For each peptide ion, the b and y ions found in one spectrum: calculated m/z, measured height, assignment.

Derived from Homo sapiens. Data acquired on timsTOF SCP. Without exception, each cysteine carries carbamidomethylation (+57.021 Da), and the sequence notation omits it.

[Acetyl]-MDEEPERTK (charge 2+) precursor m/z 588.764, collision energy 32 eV
BEGIN PEAKS
  289.085 | 606 "b2"
  418.128 | 306 "b3"
  533.304 | 273 "y4"
  630.357 | 999 "y5"
  759.400 | 388 "y6"
  773.266 | 49 "b6"
  888.442 | 410 "y7"
  929.367 | 491 "b7"
  1003.469 | 371 "y8"
END PEAKS

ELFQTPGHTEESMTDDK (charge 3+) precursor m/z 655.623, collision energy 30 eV
BEGIN PEAKS
  262.140 | 551 "y2"
  518.261 | 404 "b4"
  609.255 | 485 "y5"
  673.780 | 999 "y12^2"
  724.304 | 771 "y13^2"
  861.867 | 742 "y15^2"
  1055.420 | 463 "y9"
END PEAKS

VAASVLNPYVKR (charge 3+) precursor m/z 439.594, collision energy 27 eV
BEGIN PEAKS
  283.176 | 154 "y4^2"
  303.214 | 180 "y2"
  329.182 | 193 "b4"
  331.703 | 228 "y5^2"
  388.724 | 290 "y6^2"
  402.282 | 195 "y3"
  428.250 | 187 "b5"
  445.266 | 301 "y7^2"
  494.801 | 430 "y8^2"
  538.317 | 307 "y9^2"
  541.334 | 257 "b6"
  565.346 | 336 "y4"
  573.835 | 180 "y10^2"
  609.354 | 239 "y11^2"
  662.398 | 999 "y5"
  776.441 | 277 "y6"
  889.525 | 290 "y7"
  988.594 | 101 "y8"
  1075.626 | 77 "y9"
END PEAKS

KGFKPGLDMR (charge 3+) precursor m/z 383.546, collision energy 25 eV
BEGIN PEAKS
  306.159 | 681 "y2"
  333.192 | 288 "b3"
  344.676 | 102 "y6^2"
  408.723 | 450 "y7^2"
  421.186 | 325 "y3"
  461.287 | 261 "b4"
  510.768 | 288 "y9^2"
  534.270 | 238 "y4"
  591.292 | 201 "y5"
  688.345 | 999 "y6"
  816.440 | 136 "y7"
END PEAKS

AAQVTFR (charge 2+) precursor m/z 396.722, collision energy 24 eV
BEGIN PEAKS
  322.187 | 445 "y2"
  423.235 | 999 "y3"
  522.303 | 345 "y4"
  650.362 | 270 "y5"
  721.399 | 485 "y6"
END PEAKS

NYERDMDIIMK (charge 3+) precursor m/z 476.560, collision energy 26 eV
BEGIN PEAKS
  278.153 | 410 "y2"
  391.237 | 568 "y3"
  504.321 | 712 "y4"
  511.262 | 712 "y8^2"
  575.763 | 917 "b9^2"
  575.783 | 780 "y9^2"
  619.348 | 431 "y5"
  657.315 | 999 "y10^2"
  678.284 | 479 "b5"
  1037.436 | 280 "b8"
END PEAKS

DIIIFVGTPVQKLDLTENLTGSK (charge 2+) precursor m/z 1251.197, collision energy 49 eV
BEGIN PEAKS
  342.202 | 692 "b3"
  392.214 | 999 "y4"
  602.355 | 666 "b5"
  619.341 | 179 "y6"
  701.423 | 589 "b6"
  859.492 | 94 "b8"
END PEAKS

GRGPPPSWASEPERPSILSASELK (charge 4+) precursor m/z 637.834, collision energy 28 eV
BEGIN PEAKS
  418.214 | 758 "b8^2"
  453.733 | 615 "b9^2"
  497.249 | 225 "b10^2"
  634.341 | 230 "y6"
  649.342 | 500 "b7"
  713.899 | 999 "y13^2"
  821.936 | 335 "y15^2"
  835.421 | 307 "b8"
  844.911 | 779 "b16^2"
  950.494 | 593 "y17^2"
  994.010 | 55 "y18^2"
END PEAKS

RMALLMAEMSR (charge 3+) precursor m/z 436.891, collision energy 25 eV
BEGIN PEAKS
  393.191 | 430 "y3"
  522.234 | 999 "y4"
  585.354 | 480 "b5"
  593.271 | 341 "y5"
  724.312 | 468 "y6"
  916.474 | 487 "b8"
END PEAKS

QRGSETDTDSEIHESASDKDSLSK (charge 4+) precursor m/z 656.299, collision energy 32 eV
BEGIN PEAKS
  285.167 | 593 "b2"
  330.159 | 979 "b6^2"
  339.195 | 148 "y6^2"
  342.188 | 754 "b3"
  387.672 | 490 "b7^2"
  429.220 | 425 "b4"
  434.261 | 554 "y4"
  438.196 | 677 "b8^2"
  440.225 | 819 "y8^2"
  495.710 | 877 "b9^2"
  519.259 | 677 "y10^2"
  539.226 | 844 "b10^2"
  549.288 | 406 "y5"
  558.263 | 664 "b5"
  603.747 | 999 "b11^2"
  652.310 | 716 "y12^2"
  659.311 | 548 "b6"
  660.289 | 612 "b12^2"
  677.383 | 213 "y6"
  708.852 | 638 "y13^2"
  728.819 | 438 "b13^2"
  773.373 | 896 "y14^2"
  774.338 | 593 "b7"
  792.410 | 174 "y7"
  816.889 | 690 "y15^2"
  874.403 | 329 "y16^2"
  875.385 | 438 "b8"
  879.442 | 393 "y8"
  924.927 | 432 "y17^2"
  950.479 | 612 "y9"
  973.404 | 748 "b18^2"
  982.440 | 554 "y18^2"
  1077.444 | 232 "b10"
  1166.554 | 342 "y11"
END PEAKS

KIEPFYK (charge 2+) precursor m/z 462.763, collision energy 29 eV
BEGIN PEAKS
  310.176 | 689 "y2"
  371.229 | 450 "b3"
  457.245 | 426 "y3"
  468.282 | 195 "b4"
  554.297 | 999 "y4"
  615.350 | 283 "b5"
  683.340 | 474 "y5"
  778.413 | 135 "b6"
  796.424 | 275 "y6"
END PEAKS

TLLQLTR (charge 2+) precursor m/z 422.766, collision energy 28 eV
BEGIN PEAKS
  215.139 | 103 "b2"
  456.282 | 60 "b4"
  517.309 | 555 "y4"
  569.366 | 114 "b5"
  630.393 | 999 "y5"
  670.413 | 107 "b6"
  743.477 | 180 "y6"
END PEAKS

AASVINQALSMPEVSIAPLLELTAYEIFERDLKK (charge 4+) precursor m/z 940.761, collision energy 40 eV
BEGIN PEAKS
  329.182 | 797 "b4"
  388.292 | 563 "y3"
  442.266 | 529 "b5"
  524.811 | 806 "y8^2"
  670.864 | 655 "y10^2"
  684.367 | 663 "b7"
  755.405 | 243 "b8"
  868.489 | 823 "b9"
  934.512 | 756 "y15^2"
  935.531 | 713 "y7"
  955.521 | 554 "b10"
  1039.580 | 999 "y17^2"
  1075.099 | 361 "y18^2"
  1086.561 | 462 "b11"
  1131.641 | 554 "y19^2"
  1224.691 | 76 "y21^2"
END PEAKS